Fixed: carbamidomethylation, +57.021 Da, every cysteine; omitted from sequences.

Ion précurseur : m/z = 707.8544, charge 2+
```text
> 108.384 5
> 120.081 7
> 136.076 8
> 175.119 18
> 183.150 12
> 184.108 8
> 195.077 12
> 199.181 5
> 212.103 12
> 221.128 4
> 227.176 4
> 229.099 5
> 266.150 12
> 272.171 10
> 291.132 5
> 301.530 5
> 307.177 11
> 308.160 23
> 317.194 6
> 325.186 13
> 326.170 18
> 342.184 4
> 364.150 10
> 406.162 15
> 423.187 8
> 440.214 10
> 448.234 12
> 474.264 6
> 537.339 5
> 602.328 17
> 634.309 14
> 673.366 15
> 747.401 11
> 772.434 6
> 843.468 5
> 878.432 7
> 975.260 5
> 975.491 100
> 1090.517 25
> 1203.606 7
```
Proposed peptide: NPLDPMLWMAAR (99%)
PTMs: none; Chemical formula: C63H99N17O16S2; Error: +3.2 ppm; Share of listed intensity explained: 67%; Bonds covered: 9 of 11; Neutral mass: 1413.694 Da; Residues the ladder does not order: N1-P2
Labelled peaks:
975.49,y8
1090.52,y9
308.16,b3-NH3
175.12,y1
326.17,int PLD
634.31,y5
325.19,b3
212.10,b2
195.08,b2-NH3
448.23,y4
747.40,y6
307.18,b3-H2O
440.21,b4
184.11,a2
423.19,b4-NH3
1203.61,y10
878.43,y7
317.19,y3
229.10,int PM
342.18,int PML

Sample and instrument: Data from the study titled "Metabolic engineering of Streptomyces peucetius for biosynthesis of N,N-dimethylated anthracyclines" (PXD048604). Species sampled: Streptomyces peucetius subsp. caesius. Proteins were digested with trypsin. How were the spectra acquired? On Q Exactive HF, using HCD.